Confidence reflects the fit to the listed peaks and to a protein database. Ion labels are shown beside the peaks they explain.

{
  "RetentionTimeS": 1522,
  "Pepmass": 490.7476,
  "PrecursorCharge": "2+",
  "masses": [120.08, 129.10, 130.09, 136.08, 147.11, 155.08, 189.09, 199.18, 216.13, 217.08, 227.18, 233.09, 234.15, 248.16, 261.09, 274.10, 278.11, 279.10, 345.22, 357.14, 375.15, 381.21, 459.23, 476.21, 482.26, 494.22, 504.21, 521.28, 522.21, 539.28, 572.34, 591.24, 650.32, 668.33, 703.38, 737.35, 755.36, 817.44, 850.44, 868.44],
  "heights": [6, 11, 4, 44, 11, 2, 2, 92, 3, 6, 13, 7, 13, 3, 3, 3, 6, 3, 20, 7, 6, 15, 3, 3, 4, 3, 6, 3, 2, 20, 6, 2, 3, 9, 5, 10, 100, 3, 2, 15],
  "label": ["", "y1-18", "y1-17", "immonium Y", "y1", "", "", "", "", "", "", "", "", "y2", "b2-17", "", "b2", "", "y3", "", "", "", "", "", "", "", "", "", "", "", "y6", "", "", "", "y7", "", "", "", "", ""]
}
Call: YNMGGIPTK, high
PTMs: none | Calculated monoisotopic mass: 979.4797 Da | Precursor error: +1.0 ppm | Measured neutral mass: 979.481 Da | Cleavage: one end was not made by the enzyme

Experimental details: This one is from Saccharomyces cerevisiae. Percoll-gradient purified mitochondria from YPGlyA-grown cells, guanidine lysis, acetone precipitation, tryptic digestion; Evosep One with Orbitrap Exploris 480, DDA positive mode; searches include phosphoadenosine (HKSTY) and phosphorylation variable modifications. Experimental condition: material: mitochondria; genotype: fmp40 deletion; method: Orbitrap Exploris 480, DDA positive mode. Protein digestion was performed with trypsin. Fragmentation used: HCD.